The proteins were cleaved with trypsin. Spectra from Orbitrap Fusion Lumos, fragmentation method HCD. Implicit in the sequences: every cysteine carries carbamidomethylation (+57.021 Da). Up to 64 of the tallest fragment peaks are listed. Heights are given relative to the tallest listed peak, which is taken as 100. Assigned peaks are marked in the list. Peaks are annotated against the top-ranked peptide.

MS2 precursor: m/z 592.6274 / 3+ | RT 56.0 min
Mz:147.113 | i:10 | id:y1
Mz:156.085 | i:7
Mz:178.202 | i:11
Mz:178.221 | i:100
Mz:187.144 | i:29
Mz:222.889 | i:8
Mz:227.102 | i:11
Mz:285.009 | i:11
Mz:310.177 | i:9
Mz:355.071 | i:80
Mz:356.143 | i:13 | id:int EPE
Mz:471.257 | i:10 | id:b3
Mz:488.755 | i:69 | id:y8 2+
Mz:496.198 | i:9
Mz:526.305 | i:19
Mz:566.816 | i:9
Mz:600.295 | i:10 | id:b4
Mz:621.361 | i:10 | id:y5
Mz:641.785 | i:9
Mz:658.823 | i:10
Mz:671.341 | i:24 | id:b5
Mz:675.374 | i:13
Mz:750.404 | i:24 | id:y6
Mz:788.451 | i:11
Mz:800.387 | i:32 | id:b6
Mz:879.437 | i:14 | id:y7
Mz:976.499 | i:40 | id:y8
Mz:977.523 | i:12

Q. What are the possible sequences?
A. K[+114.0429]VEEAEPEEFVVEK, probability 0.99

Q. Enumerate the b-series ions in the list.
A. b3, b4, b5 and b6.

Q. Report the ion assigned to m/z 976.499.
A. For m/z 976.499, the assignment is y8: the last 8 residues (PEEFVVEK), charge 1+.

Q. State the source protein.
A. Chromobox protein homolog 3 (CBX3, Q13185), residues 21 to 34.